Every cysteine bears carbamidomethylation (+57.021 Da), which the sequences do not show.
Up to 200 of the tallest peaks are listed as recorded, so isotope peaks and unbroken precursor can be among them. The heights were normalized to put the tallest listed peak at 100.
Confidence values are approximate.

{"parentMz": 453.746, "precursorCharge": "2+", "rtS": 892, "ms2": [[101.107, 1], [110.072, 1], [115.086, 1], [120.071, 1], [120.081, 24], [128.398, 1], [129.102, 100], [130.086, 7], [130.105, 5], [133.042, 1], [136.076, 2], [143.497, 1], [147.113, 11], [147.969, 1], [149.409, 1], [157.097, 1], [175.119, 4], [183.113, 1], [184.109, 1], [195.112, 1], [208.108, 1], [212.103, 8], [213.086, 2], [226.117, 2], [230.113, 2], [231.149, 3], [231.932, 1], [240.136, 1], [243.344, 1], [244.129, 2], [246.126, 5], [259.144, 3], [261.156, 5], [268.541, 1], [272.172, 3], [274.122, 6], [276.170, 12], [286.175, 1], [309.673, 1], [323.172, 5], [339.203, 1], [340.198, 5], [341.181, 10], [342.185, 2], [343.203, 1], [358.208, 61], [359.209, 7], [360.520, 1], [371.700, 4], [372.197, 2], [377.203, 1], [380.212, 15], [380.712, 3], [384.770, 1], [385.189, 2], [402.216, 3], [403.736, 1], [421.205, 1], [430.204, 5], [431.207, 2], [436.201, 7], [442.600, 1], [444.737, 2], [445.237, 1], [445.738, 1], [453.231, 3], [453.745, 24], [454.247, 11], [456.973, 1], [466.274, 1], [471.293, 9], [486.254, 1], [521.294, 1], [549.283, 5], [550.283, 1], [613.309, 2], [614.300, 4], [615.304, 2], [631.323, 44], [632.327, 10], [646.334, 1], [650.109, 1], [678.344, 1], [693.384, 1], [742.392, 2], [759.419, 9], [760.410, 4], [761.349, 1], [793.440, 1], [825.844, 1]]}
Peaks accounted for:
m/z 147.11: y1
m/z 261.16: y2
m/z 358.21: y3
m/z 471.29: y4
m/z 631.32: y5
m/z 759.42: y6
m/z 380.21: y6^2
m/z 276.17: b2
m/z 436.20: b3
m/z 549.28: b4
m/z 646.33: b5
m/z 129.10: y1-H2O
m/z 130.09: y1-NH3
m/z 244.13: y2-NH3
m/z 340.20: y3-H2O
m/z 341.18: y3-NH3
m/z 614.30: y5-NH3
m/z 742.39: y6-NH3
m/z 371.70: y6-NH3^2
m/z 259.14: b2-NH3
m/z 444.74: p-H2O^2
m/z 453.75: p^2
m/z 184.11: int(PN-CO)
m/z 212.10: int(PN)
m/z 246.13: int(CL-CO)
m/z 274.12: int(CL)
m/z 402.22: int(KCL)
m/z 101.11: Imm-K
m/z 120.08: Imm-F
m/z 133.04: Imm-C(cam)
m/z 130.11: y1-H2O+i
m/z 342.19: y3-NH3+i
m/z 359.21: y3+i
m/z 380.71: y6^2+i
m/z 445.24: p-H2O^2+i
m/z 445.74: p-H2O^2+2i
m/z 454.25: p^2+i
m/z 550.28: b4+i
m/z 615.30: y5-NH3+i
m/z 632.33: y5+i
Best candidate: FKCLPNK - 99%
PTMs: only the fixed ones
Chemical formula: C41H67N11O10S
Observed mass: 905.477 Da
Residues the ladder does not order: none

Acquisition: Sample conditions: run type: standard. Peptide fragmentation: HCD. No biological sample was used; the peptides were synthesised.